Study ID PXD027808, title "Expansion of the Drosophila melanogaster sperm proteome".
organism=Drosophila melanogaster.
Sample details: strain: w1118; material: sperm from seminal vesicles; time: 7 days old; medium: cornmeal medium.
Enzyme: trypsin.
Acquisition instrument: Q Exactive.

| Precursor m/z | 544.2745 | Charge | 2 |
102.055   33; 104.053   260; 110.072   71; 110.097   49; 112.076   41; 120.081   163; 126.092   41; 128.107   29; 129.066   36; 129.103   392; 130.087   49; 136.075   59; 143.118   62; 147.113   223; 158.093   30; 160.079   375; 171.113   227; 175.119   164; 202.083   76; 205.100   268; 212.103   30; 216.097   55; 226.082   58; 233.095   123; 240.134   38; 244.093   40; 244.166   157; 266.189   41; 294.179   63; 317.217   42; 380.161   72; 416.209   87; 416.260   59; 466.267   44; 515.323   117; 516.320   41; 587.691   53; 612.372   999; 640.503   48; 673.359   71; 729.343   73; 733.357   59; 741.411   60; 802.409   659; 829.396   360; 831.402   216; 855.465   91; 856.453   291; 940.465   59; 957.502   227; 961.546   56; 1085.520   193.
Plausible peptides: {"MTNEPPTGLK": "99%"}
Modifications: none
Calculated mass: 1086.5379 Da
Bonds covered: 6 of 9
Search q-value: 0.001
Protein's organism: Drosophila melanogaster
Measured neutral mass: 1086.534 Da
Stretches of unproven order: M1-T2, P6-T7, G8-L9
Assignments: 102.055: immonium E; 104.053: immonium M; 129.103: y1-H2O+; 130.087: y1-NH3+; 147.113: y1+; 205.100: a2+; 233.095: b2+; 317.217: y3+; 466.267: internal PPTGL; 515.323: y5+; 612.372: y6+; 741.411: y7+; 855.465: y8+